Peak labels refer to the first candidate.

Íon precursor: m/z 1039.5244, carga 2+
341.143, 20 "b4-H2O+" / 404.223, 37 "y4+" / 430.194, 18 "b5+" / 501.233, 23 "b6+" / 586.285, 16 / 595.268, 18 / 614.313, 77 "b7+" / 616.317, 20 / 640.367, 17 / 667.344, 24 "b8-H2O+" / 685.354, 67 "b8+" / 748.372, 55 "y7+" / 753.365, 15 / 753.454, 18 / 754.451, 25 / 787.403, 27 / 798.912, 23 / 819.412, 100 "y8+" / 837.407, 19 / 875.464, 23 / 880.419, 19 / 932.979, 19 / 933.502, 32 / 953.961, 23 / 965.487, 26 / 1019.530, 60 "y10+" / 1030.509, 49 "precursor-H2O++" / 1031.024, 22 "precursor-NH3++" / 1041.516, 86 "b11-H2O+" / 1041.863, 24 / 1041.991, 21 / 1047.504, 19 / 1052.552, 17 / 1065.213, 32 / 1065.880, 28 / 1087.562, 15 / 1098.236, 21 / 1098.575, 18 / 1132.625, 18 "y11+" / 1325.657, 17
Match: DVSGAALATC(cam)LSIAC(cam)AIGATR
Est. probability: 0.90
Molecular formula: C85H148N26O30S2; Precursor mass error: +2.2 ppm; Intensity explained: 54%; Bond coverage: 9 of 20; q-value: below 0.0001; From protein: Acetohydroxy-acid reductoisomerase (ilv3, A0A4V6MB81); Precursor neutral mass: 2077.034 Da; Residues whose order the peaks leave open: D1-A5, T9-C10, S12-I13, C15-I17, G18-R21

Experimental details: Organism: Adineta vaga. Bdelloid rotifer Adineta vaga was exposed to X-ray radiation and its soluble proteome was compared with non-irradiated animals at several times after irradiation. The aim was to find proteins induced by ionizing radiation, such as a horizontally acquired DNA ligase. Recorded for this sample: material: whole animal soluble protein extract. The protein sample was treated with trypsin for digestion. The experiment used timsTOF Pro as its mass spectrometer.